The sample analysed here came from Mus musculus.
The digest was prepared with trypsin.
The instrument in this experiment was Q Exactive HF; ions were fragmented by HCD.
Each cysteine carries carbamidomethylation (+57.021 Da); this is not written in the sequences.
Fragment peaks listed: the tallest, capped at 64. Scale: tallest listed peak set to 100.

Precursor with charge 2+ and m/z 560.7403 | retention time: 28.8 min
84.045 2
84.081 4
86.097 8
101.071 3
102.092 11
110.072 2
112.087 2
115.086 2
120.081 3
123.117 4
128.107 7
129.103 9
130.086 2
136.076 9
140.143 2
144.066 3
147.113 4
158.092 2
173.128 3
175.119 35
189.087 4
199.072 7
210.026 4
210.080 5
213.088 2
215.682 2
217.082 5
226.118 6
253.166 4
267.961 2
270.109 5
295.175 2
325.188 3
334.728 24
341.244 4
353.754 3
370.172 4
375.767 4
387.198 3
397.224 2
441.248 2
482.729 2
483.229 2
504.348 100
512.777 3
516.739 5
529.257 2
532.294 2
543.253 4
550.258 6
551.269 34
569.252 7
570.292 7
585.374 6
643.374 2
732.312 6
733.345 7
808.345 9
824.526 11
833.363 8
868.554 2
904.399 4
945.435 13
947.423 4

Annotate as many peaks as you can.
y1 +R: 175.119
y4 +YCA: 569.252
y5 +Y: 732.312
y6 +T: 833.363
y7 +A: 904.399
b2 +DT: 217.082
y1-NH3: 158.092
b2-H2O: 199.072
b3-H2O: 270.109
a2: 189.087
imm. R-NH3: 112.087
imm. Y: 136.076

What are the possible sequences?
DTATYYCAR
P(correct): 99%

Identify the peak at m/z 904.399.
What appears at m/z 904.399 is y7, namely the last 7 residues (ATYYCAR), charge 1+.

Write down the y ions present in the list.
y1, y4, y5, y6 and y7.

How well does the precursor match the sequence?
The error is +0.5 ppm, given a calculated m/z of 560.7400.

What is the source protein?
Ig heavy chain V region 3-6 (Ighv3-6, P18531), residues 108 to 116; it is shared, with other genes numbering 71.